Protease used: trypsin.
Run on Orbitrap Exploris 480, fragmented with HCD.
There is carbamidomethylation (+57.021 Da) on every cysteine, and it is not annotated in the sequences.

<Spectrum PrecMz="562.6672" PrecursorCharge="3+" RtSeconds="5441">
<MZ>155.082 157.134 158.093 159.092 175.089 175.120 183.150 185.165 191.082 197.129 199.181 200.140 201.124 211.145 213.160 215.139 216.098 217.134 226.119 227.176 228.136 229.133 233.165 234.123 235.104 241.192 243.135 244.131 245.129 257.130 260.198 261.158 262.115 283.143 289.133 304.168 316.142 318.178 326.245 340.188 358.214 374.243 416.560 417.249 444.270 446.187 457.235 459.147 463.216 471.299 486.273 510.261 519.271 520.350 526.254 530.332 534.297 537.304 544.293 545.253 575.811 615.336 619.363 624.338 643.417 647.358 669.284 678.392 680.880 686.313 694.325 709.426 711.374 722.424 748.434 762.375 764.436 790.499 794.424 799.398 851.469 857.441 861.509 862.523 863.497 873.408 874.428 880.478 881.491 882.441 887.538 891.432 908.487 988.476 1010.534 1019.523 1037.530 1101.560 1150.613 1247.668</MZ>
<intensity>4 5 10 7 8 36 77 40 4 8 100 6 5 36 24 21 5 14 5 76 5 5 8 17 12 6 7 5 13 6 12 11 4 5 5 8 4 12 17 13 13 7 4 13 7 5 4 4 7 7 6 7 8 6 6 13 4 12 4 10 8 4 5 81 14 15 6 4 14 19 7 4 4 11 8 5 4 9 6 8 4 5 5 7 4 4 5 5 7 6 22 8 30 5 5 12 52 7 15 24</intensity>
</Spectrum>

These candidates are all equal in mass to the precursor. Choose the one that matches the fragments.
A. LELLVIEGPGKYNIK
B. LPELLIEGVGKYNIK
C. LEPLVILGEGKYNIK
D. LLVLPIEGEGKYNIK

D
The b and y ion matches total 5 for A, 6 for B, 8 for C and 15 for D.

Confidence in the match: secure
Peak assignments: 260.198: y2 | 374.243: y3 | 537.304: y4 | 722.424: y6 | 851.469: y7 | 908.487: y8 | 1037.530: y9 | 519.271: y9(2+) | 1150.613: y10 | 575.811: y10(2+) | 1247.668: y11 | 624.338: y11(2+) | 680.880: y12(2+) | 227.176: b2 | 326.245: b3 | 1019.523: y9-18 | 510.261: y9-18(2+) | 615.336: y11-18(2+) | 199.181: a2 | 340.188: int PIE | 526.254: int PIEGE
Likely also present: VKNDDNIPFLLVGNK [z=3] - 261.158: y2 | 318.178: y3 | 417.249: y4 | 530.332: y5 | 643.417: y6 | 686.313: b6 | 799.398: b7 | 887.538: y8